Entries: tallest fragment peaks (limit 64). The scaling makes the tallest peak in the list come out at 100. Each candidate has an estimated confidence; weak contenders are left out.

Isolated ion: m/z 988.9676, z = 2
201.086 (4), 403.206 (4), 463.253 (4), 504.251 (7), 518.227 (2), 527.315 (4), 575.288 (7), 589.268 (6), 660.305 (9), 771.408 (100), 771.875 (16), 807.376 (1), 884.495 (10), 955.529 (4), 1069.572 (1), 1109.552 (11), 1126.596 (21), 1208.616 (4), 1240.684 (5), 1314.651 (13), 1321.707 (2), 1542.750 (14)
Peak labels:
ion	m/z
b(2)	201.086
y(5)	504.251
y(6)	575.288
y(8)	771.408
y(16)^2	771.875
y(9)	884.495
y(10)	955.529
y(11)	1069.572
y(12)	1126.596
y(14)	1314.651
y(16)	1542.750
Ranked matches:
- AEFSPMGMGNAIPVAGSQGR	firm
Elemental formula: C83H133N25O27S2
Monoisotopic mass: 1975.9244 Da
Mass error: -1.9 ppm
Bond coverage: 10 of 19
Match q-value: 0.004
Taxon: Pseudomonas putida
Residues the ladder does not order: A1-E2, F3-S4, P5-M6, G7-M8, P13-V14, G16-R20

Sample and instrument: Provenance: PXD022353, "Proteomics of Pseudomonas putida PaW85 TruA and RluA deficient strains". The sample is from Pseudomonas putida KT2440. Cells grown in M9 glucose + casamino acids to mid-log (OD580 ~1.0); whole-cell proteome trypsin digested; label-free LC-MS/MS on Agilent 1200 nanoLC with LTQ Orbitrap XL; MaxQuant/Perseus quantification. Conditions of this sample: strain: PaW85 (KT2440 isogenic); material: whole cells; genotype: truA deletion; medium: M9 glucose + casamino acids; time: mid-log phase. Protease for the digest: trypsin. Instrument for these spectra: LTQ Orbitrap XL.